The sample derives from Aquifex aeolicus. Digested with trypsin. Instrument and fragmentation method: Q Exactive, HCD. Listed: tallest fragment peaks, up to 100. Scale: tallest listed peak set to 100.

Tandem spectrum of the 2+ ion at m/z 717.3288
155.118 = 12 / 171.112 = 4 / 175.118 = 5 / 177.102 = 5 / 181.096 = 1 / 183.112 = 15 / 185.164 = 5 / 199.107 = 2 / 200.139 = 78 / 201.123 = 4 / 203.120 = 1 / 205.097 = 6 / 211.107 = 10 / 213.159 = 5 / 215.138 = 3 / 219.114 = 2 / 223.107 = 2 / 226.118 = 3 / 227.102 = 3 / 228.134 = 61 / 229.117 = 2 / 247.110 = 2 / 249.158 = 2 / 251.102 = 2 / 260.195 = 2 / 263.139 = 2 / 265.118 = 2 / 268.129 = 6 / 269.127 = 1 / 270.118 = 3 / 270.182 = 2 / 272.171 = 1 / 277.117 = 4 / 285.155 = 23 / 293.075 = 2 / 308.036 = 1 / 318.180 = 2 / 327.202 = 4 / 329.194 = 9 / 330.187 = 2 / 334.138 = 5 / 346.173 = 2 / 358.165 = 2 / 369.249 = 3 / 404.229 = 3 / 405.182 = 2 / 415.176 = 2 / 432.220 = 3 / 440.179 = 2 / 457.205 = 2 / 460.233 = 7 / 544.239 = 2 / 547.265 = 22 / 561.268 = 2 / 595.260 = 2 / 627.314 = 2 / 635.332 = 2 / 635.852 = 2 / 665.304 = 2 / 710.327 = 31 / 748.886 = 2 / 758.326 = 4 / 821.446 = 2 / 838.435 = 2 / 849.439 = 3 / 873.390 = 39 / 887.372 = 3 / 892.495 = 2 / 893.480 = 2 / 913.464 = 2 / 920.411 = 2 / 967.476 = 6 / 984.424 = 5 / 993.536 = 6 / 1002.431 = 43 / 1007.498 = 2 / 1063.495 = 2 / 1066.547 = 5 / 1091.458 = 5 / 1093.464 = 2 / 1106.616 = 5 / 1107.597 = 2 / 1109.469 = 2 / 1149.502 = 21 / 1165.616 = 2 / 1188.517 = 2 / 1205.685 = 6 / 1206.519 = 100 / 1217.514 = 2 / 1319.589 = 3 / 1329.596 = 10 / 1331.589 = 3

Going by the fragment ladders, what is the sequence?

The precursor at m/z 717.3288 with charge 2+ has a neutral mass of 1432.643 Da.

Here is the y series, read from the C-terminus and starting from water plus a proton (19.018):
y2 272.171: +253.153 = possibly P + R (order not shown)
y3 329.194: +57.023 = G
y4 460.233: +131.039 = M
y5 547.265: +87.032 = S
y6 710.327: +163.062 = Y
y7 873.390: +163.063 = Y
y8 1002.431: +129.041 = E
y9 1149.502: +147.071 = F
y10 1206.519: +57.017 = G
From: last y ion; to: whole peptide (MH+); difference: 227.13 = possibly A + R, or L/I + N, or Q + V (order not shown)

b series, reading in from the N-terminus, initial value a proton (1.007):
b2 228.134: +227.127 = possibly A + R, or L/I + N, or Q + V (order not shown)
b3 285.155: +57.021 = G
b4 432.220: +147.065 = F
b5 561.268: +129.048 = E

So far the sequence reads [227.127]GFEYYSMG[253.153], with masses in place of the unread parts.

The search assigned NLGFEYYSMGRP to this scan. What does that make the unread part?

227.127 = NL (calculated 227.127)
253.153 = RP (calculated 253.154)
Whole peptide: calculated 1432.645 Da, measured 1432.643.

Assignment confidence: 0.99
Matched peaks: int. LG 171.112, int. GF-CO 177.102, a2+ 200.139, int. GF 205.097, b2-NH3+ 211.107, int. YS-CO 223.107, b2+ 228.134, int. YS 251.102, b3-NH3+ 268.129, y2+ 272.171, int. FE 277.117, b3+ 285.155, int. LGF 318.180, y3+ 329.194, int. GFE 334.138, a4+ 404.229, b4+ 432.220, int. FEY 440.179, y4+ 460.233, b5-NH3+ 544.239, y5+ 547.265, b5+ 561.268, y6+ 710.327, y7+ 873.390, y8-H2O+ 984.424, y8+ 1002.431, y9+ 1149.502, y10-H2O+ 1188.517, y10+ 1206.519